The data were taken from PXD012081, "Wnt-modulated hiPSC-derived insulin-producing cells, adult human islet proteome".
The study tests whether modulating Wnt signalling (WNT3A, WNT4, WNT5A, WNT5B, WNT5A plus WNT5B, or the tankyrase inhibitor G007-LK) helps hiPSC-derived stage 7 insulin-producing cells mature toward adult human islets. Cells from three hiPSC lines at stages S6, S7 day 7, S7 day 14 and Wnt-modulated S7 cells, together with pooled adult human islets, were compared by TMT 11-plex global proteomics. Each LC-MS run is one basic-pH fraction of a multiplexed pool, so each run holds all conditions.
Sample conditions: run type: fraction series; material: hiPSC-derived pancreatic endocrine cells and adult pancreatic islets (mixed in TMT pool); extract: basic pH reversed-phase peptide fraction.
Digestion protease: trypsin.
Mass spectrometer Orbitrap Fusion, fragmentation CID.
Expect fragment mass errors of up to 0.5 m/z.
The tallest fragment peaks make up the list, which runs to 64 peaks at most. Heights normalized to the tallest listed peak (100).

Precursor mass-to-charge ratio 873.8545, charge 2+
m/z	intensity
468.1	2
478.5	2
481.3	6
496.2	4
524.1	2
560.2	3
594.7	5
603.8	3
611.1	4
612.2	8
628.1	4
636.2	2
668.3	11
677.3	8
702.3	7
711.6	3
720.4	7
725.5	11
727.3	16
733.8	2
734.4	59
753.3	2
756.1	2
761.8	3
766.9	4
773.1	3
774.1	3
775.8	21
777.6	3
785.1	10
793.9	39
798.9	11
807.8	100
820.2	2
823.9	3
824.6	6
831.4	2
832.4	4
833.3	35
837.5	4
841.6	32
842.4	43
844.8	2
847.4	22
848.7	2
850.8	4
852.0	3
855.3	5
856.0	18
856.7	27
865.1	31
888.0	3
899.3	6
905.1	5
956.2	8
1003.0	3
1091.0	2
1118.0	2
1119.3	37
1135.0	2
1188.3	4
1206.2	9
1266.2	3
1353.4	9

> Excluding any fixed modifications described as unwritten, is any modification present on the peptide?
Yes, this peptide carries a TMT 6/10/11-plex tag on the N-terminus and oxidation on M11.

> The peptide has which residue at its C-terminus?
The residue is asparagine (N).

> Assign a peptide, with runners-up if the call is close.
(tmt)-GGHMDDGGYSM(ox)NFN
Assignment confidence: very strong
Competing matches: -

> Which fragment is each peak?
628.1: y(5), 905.1: y(8), 702.3: y(12)^2, 481.3: b(3), 612.2: b(4), 727.3: b(5), 842.4: b(6), 899.3: b(7), 956.2: b(8), 1119.3: b(9), 1206.2: b(10), 1353.4: b(11), 677.3: b(11)^2, 734.4: b(12)^2, 807.8: b(13)^2, 524.1: y(4)-NH3, 611.1: y(5)-NH3, 1188.3: b(10)-H2O, 668.3: b(11)-H2O^2, 798.9: b(13)-H2O^2, 865.1: prec-H2O^2

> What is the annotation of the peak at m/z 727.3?
For m/z 727.3, the assignment is b(5): the first 5 residues (GGHMD), charge 1+.